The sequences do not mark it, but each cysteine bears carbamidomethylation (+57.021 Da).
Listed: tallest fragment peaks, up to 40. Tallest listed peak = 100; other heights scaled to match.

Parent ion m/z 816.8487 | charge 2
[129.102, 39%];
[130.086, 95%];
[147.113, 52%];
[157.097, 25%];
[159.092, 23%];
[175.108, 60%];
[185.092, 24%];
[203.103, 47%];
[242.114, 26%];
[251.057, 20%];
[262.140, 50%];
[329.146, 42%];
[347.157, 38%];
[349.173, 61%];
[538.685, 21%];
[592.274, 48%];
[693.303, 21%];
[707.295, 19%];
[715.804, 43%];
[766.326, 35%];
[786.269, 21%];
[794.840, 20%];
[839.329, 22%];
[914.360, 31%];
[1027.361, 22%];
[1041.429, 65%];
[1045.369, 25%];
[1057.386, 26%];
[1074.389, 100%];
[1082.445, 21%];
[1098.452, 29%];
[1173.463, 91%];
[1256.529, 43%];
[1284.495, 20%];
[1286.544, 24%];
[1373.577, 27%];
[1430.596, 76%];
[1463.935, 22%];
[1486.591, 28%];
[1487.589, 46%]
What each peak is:
y1 +K: 147.113
y2 +D: 262.140
y3 +S: 349.173
y5 +GW: 592.274
y8 +GQD[+21.9819]: 914.360
y9 +C: 1074.389
y10 +V: 1173.463
y11 +I: 1286.544
y12 +S: 1373.577
y13 +G: 1430.596
y13^2+: 715.804
y14^2+ +T: 766.326
b2 +TT: 203.103
b4 +GS: 347.157
b10: 1041.429
b11 +G: 1098.452
b14 +WSD: 1486.591
y1-18: 129.102
y1-17: 130.086
y7-18: 839.329
y13-17^2+: 707.295
b2-18: 185.092
b3-18: 242.114
b4-18: 329.146
a2: 175.108
imm. W: 159.092
b14 isotope: 1487.589
Proposed sequence: TTGSIVCGQDGWSDK and a sodium ion in place of a proton (+21.982 Da), position not fixed by the fragments - 90%
Neutral mass: 1631.683 Da

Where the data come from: The sample was digested using trypsin. Acquisition instrument: Q Exactive.